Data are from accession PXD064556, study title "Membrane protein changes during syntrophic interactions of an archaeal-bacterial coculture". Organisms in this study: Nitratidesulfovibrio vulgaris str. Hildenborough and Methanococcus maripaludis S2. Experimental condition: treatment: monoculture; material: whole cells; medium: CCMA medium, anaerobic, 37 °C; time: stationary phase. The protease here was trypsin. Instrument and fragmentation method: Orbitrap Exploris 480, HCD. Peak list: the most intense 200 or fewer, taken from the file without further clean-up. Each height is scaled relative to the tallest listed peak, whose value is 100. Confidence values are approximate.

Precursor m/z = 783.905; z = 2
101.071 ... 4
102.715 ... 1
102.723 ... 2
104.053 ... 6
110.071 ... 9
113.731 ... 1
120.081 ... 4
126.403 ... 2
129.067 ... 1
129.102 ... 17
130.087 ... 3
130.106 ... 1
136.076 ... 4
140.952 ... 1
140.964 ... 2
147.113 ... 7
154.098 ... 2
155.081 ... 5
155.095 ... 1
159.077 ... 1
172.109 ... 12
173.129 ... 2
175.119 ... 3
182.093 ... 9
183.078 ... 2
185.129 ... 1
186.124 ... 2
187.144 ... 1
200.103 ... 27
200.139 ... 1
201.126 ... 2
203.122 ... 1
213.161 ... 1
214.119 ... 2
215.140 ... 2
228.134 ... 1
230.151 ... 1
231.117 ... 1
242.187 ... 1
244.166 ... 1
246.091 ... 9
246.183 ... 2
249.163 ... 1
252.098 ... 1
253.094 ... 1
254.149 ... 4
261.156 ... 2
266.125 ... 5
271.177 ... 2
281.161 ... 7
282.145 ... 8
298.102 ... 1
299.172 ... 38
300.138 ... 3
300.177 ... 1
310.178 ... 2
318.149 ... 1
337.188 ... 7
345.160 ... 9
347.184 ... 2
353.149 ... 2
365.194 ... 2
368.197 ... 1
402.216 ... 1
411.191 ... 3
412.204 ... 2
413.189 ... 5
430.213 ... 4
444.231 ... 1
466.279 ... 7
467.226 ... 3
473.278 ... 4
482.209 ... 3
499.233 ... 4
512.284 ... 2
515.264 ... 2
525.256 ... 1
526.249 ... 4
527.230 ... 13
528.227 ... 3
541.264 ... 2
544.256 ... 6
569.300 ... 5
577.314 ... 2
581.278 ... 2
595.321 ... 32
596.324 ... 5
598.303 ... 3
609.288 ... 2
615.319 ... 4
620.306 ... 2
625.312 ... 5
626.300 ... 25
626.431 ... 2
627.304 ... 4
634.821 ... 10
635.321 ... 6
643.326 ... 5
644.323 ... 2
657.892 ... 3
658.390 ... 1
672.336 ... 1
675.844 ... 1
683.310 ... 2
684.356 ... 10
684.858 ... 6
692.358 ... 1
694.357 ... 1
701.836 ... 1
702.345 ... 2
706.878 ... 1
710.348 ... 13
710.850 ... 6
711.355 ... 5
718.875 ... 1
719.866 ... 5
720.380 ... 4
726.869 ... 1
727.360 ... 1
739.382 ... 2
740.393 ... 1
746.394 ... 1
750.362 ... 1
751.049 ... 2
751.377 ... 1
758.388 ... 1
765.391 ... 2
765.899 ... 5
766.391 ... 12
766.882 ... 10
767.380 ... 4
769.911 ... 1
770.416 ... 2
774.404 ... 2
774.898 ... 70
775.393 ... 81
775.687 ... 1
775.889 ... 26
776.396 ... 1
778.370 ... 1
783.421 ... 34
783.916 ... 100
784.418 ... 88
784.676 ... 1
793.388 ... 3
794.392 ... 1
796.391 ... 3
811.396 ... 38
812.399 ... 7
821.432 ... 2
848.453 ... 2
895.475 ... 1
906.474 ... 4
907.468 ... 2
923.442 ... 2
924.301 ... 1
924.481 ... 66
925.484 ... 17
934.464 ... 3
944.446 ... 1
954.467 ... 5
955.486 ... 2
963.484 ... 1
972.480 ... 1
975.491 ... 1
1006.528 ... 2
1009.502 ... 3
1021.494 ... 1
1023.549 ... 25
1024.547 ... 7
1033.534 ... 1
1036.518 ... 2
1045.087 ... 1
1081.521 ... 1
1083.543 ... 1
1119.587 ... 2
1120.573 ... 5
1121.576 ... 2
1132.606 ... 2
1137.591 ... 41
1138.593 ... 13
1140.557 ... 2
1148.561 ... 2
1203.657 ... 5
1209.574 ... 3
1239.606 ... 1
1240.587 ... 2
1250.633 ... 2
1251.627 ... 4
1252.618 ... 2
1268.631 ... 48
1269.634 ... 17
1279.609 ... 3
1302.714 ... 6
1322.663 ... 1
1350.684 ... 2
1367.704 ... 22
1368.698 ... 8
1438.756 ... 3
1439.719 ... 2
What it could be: {"QAVMNVLTDERYK": 0.99}
Monoisotopic mass: 1565.7872 Da; Matched intensity: 64%; Bonds covered: 12 of 12; From protein: Pyruvate carboxylase subunit B (pycB, Q6M0D1); Position in protein: 346-358; Neutral mass: 1565.795 Da; Order not shown by the fragments: none
What each peak is: 101.071 a1 | 104.053 immonium M | 129.102 y1-H2O | 130.087 y1-NH3 | 130.106 y1-H2O M+1 | 136.076 immonium Y | 147.113 y1 | 172.109 a2 | 182.093 b2-H2O | 183.078 b2-NH3 | 186.124 internal-NV-CO | 187.144 internal-LT-CO | 200.103 b2 | 203.122 internal-VM-CO | 213.161 internal-VL | 214.119 internal-NV | 215.140 internal-LT | 231.117 internal-VM | 246.091 internal-MN | 271.177 a3 | 281.161 b3-H2O | 282.145 b3-NH3 | 299.172 b3 | 300.177 b3 M+1 | 310.178 y2 | 345.160 internal-VMN | 402.216 a4 | 412.204 b4-H2O | 413.189 b4-NH3 | 430.213 b4 | 444.231 internal-VMNV | 466.279 y3 | 512.284 y8++ | 526.249 b5-H2O | 527.230 b5-NH3 | 544.256 b5 | 569.300 y9++ | 577.314 y4-H2O | 595.321 y4 | 596.324 y4 M+1 | 620.306 b11-H2O++ | 625.312 b6-H2O | 626.300 b6-NH3 | 627.304 b6-NH3 M+1 | 634.821 y10++ | 635.321 y10++ M+1 | 643.326 b6 | 675.844 y11-NH3++ | 684.356 y11++ | 684.858 y11++ M+1 | 710.348 y5 | 711.355 y5 M+1 | 719.866 y12++ | 739.382 b7-NH3 | 774.898 parent-H2O++ | 775.393 parent-NH3++ | 775.889 parent-NH3++ M+1 | 776.396 parent-NH3++ M+2 | 793.388 y6-H2O | 794.392 y6-H2O M+1 | 811.396 y6 | 812.399 y6 M+1 | 906.474 y7-H2O | 924.481 y7 | 925.484 y7 M+1 | 954.467 b9-H2O | 972.480 b9 | 1006.528 y8-NH3 | 1023.549 y8 | 1024.547 y8 M+1 | 1119.587 y9-H2O | 1120.573 y9-NH3 | 1121.576 y9-NH3 M+1 | 1137.591 y9 | 1138.593 y9 M+1 | 1239.606 b11-H2O | 1250.633 y10-H2O | 1268.631 y10 | 1269.634 y10 M+1 | 1350.684 y11-NH3 | 1367.704 y11 | 1368.698 y11 M+1